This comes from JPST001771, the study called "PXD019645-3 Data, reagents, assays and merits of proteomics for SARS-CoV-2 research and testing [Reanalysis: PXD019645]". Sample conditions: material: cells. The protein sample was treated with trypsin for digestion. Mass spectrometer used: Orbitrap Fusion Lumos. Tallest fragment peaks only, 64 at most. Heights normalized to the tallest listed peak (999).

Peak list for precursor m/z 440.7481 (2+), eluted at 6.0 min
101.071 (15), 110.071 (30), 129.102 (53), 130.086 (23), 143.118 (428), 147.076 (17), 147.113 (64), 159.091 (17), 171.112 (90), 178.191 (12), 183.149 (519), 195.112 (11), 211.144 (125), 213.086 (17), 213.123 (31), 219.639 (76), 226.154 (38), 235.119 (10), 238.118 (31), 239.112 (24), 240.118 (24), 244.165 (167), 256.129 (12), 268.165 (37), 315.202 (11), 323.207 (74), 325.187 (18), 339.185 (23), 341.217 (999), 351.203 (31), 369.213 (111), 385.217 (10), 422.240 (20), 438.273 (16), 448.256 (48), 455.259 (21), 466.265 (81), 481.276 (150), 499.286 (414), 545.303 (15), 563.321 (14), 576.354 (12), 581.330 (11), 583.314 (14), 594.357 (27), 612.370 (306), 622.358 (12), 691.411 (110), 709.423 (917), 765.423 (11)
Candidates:
* QPSLNPPK [fairly high, 95%]
Modifications: none
Monoisotopic mass: 879.4814 Da
Mass error: +0.3 ppm
Matched intensity: 28%
Bonds covered: 4 of 7
Residues the ladder does not order: Q1-L4
Fragment ions: 101.071 a(1), 129.102 y(1)-H2O, 130.086 y(1)-NH3, 147.113 y(1), 226.154 y(2)-H2O, 244.165 y(2), 323.207 y(3)-H2O, 325.187 internal LNP, 341.217 y(3), 422.240 internal LNPP, 455.259 y(4)